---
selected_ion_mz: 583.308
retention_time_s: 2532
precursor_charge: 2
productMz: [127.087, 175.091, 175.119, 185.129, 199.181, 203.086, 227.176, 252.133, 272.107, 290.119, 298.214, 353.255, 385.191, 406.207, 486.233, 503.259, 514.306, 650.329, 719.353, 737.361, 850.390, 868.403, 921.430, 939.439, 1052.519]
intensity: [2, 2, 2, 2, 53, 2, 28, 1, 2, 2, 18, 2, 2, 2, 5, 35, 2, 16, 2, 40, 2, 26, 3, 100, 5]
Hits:
* IIAMSFPSSGR: 99%
PTMs: none | Calculated monoisotopic mass: 1164.5961 Da | Stretches of unproven order: S8-G10
Labelled peaks: y1 at 175.119, y4 at 406.207, y5 at 503.259, y5++ at 252.133, y6 at 650.329, y7 at 737.361, y8 at 868.403, y9 at 939.439, y10 at 1052.519, b2 at 227.176, b3 at 298.214, y5-NH3 at 486.233, y7-H2O at 719.353, y8-H2O at 850.390, y9-H2O at 921.430, a2 at 199.181, int(AM-CO) at 175.091, int(IA) at 185.129, int(AM) at 203.086, int(AMS-H2O) at 272.107, int(AMS) at 290.119

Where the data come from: Sample organism: Homo sapiens. Proteins were proteolysed with trypsin. Dissociation method: HCD.